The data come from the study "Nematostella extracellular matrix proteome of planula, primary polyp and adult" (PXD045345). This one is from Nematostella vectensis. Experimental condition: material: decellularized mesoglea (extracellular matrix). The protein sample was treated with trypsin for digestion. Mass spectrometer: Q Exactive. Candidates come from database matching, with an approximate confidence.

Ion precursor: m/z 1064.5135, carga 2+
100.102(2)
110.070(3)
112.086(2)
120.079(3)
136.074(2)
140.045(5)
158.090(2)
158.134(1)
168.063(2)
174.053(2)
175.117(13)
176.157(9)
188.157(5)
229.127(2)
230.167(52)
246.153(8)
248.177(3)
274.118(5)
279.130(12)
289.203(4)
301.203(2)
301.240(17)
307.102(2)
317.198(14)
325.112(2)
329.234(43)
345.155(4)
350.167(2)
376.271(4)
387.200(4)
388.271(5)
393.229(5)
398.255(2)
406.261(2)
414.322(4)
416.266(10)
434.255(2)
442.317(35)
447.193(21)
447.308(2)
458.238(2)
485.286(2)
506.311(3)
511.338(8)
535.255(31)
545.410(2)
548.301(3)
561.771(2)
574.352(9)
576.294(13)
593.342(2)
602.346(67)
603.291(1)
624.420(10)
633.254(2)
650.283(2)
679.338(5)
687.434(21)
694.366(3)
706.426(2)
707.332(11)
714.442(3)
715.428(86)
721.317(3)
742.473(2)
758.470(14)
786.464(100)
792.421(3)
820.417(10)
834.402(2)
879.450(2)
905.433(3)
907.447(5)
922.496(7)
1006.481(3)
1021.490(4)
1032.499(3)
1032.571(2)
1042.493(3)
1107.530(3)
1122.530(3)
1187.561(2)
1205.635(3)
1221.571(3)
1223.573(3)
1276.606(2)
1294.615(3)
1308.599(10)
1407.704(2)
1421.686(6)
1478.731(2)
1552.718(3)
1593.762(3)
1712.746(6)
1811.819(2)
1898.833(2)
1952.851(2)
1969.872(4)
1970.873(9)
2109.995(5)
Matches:
1. (tmt)-SVC(cam)MLSNTTAIADAW(diox)AR (prob. 90%)
Chemical formula: C86[13C]4H147N24[15N]O30S2 | Calculated mass: 2127.0292 Da | Intensity explained: 34% | Backbone bonds with an ion: 15 of 16 | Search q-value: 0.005 | Taxon: Nematostella vectensis | Precursor neutral mass: 2127.012 Da
Peak labels:
- 175.12: y1 +R
- 246.15: y2 +A
- 535.26: y4 +AW(diox)
- 650.28: y5 +D
- 721.32: y6 +A
- 834.40: y7 +I
- 905.43: y8 +A
- 1006.48: y9 +T
- 1107.53: y10 +T
- 1221.57: y11 +N
- 1308.60: y12 +S
- 1421.69: y13 +L
- 1552.72: y14 +M
- 1712.75: y15 +C(cam)
- 1811.82: y16 +V
- 317.20: b1 +(tmt)-S
- 416.27: b2 +V
- 576.29: b3 +C(cam)
- 707.33: b4 +M
- 820.42: b5 +L
- 907.45: b6 +S
- 1021.49: b7 +N
- 1122.53: b8 +T
- 1223.57: b9 +T
- 1294.62: b10 +A
- 1407.70: b11 +I
- 1478.73: b12 +A
- 1593.76: b13 +D
- 158.09: y1-NH3
- 229.13: y2-NH3
- 447.19: y3-NH3
- 633.25: y5-NH3
- 398.26: b2-H2O
- 1276.61: b10-H2O
- 289.20: a1
- 388.27: a2
- 548.30: a3
- 679.34: a4
- 792.42: a5
- 879.45: a6
- 112.09: R-NH3 immonium
- 230.17: cleaved tag